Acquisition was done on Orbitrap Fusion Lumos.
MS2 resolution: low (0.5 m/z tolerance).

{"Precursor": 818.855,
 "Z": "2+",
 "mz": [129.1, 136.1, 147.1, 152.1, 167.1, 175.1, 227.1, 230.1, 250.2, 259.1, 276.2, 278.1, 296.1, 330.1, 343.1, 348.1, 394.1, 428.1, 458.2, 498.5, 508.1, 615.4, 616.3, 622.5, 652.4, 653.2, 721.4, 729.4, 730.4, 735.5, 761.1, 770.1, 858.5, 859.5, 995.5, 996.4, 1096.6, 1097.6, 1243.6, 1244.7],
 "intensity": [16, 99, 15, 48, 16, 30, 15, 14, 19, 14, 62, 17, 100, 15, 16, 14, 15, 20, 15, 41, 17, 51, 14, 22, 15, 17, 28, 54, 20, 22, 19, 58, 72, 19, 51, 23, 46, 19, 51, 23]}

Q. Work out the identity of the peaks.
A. y1 +R = 175.1; y2 +T = 276.2; y5 +PLE = 615.4; y6 +N = 729.4; y7 +E = 858.5; y8 +H = 995.5; y8^2+ = 498.5; y9 +T = 1096.6; y10 +F = 1243.6; y10^2+ = 622.5; y12^2+ +PE = 735.5; b3 +S(+79.97)PE = 394.1; y2-17 = 259.1; b2-98 = 167.1; b3-98 = 296.1; prec-98^2+ = 770.1; y5 iso1 = 616.3; y6 iso1 = 730.4; y7 iso1 = 859.5; y8 iso1 = 996.4; y9 iso1 = 1097.6; y10 iso1 = 1244.7

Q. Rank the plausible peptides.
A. S(+79.97)PEFTHENPLETR, 99%

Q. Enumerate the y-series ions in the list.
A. y1, y2, y5, y6, y7, y8, y9, y10 and y12.

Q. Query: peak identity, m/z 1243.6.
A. m/z 1243.6, ion y10, the last 10 residues (FTHENPLETR), charge 1+.

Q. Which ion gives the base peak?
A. m/z 296.1 is labelled b3-98, which refers to the first 3 residues (SPE), charge 1+ after loss of phosphoric acid.